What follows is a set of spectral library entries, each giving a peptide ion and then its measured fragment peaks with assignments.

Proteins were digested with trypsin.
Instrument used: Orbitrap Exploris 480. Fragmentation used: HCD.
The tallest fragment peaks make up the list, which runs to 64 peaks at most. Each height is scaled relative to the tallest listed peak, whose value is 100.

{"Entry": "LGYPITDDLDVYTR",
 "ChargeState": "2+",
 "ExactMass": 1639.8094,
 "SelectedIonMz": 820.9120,
 "Mz": [110.071, 120.080, 128.106, 129.102, 130.086, 133.043, 136.075, 143.118, 147.112, 159.091, 169.097, 169.133, 171.112, 173.128, 175.119, 183.114, 183.149, 197.127, 201.123, 211.144, 212.103, 215.139, 216.098, 228.134, 233.129, 261.123, 267.146, 312.196, 333.192, 334.176, 375.209, 404.231, 427.219, 431.228, 437.252, 439.229, 542.246, 552.314, 645.318, 654.327, 667.339, 758.357, 766.406, 767.420, 843.379, 881.431, 960.451, 996.460, 1026.479, 1064.483, 1065.444, 1068.518, 1069.506, 1083.009, 1083.497, 1097.508, 1121.484, 1131.524, 1210.592, 1264.644, 1265.644, 1266.640, 1307.647, 1310.698],
 "ab": [23, 23, 6, 25, 6, 5, 100, 6, 14, 14, 5, 9, 8, 17, 14, 5, 69, 6, 11, 39, 18, 5, 8, 6, 7, 5, 5, 5, 9, 5, 5, 9, 5, 5, 6, 8, 5, 19, 7, 18, 11, 4, 13, 5, 10, 16, 6, 21, 6, 4, 7, 4, 5, 6, 7, 86, 5, 6, 22, 5, 11, 12, 43, 6],
 "label": ["", "", "", "", "", "", "immonium Y", "a2", "", "", "", "", "b2", "", "y1", "", "int(PI-CO)", "int(IT-H2O)", "", "int(PI)", "", "int(IT)", "", "", "int(YP-CO)", "int(YP)", "", "", "", "b3", "", "", "int(PITD)", "b4", "", "y3", "int(PITDD)", "", "y11-H2O++", "y11++", "", "", "y6", "", "", "y7", "", "y8", "", "", "", "", "", "", "", "y9", "", "", "y10", "", "", "", "y11", ""]}
Est. probability: 99%